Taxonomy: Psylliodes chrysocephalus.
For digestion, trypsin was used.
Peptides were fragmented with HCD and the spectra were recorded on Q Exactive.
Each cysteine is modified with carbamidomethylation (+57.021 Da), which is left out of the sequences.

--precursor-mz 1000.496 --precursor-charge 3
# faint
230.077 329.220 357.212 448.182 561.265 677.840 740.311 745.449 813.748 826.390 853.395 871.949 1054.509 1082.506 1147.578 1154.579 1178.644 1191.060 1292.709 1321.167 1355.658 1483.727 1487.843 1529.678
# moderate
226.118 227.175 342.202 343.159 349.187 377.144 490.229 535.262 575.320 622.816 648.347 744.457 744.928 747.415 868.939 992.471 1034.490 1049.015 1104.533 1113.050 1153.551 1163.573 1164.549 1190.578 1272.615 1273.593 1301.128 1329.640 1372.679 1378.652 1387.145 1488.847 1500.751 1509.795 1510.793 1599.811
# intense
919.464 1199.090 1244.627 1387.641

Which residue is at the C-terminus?
It is arginine (R).

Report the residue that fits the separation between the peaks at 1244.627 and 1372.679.
Spacing 128.052 -> glutamine (Q), residue mass 128.059.

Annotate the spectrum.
[(349.187, "y3 +SSR"), (535.262, "y4 +W"), (648.347, "y5 +L"), (747.415, "y6 +V"), (919.464, "y8 +GD"), (1034.490, "y9 +D"), (1147.578, "y10 +I"), (1244.627, "y11 +P"), (622.816, "y11++"), (1372.679, "y12 +Q"), (1500.751, "y13 +Q"), (1599.811, "y14 +V"), (868.939, "y15++ +H"), (992.471, "y17++ +SC"), (1049.015, "y18++ +L"), (1113.050, "y19++ +Q"), (1163.573, "y20++ +T"), (1199.090, "y21++ +A"), (1272.615, "y22++ +F"), (1301.128, "y23++ +G"), (1329.640, "y24++ +G"), (1387.145, "y25++ +D"), (227.175, "b2 +LL"), (342.202, "b3 +D"), (1355.658, "y12-NH3"), (677.840, "y12-H2O++"), (1483.727, "y13-NH3"), (1104.533, "y19-NH3++"), (1190.578, "y21-NH3++"), (1378.652, "y25-NH3++"), (226.118, "internal QP"), (230.077, "internal DGG"), (343.159, "internal LDGG"), (377.144, "internal DGGF"), (1387.641, "y25++ isotope")]

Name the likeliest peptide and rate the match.
* LLDGGFATQLSCHVQQPIDGDVLWSSR: near certain, 99%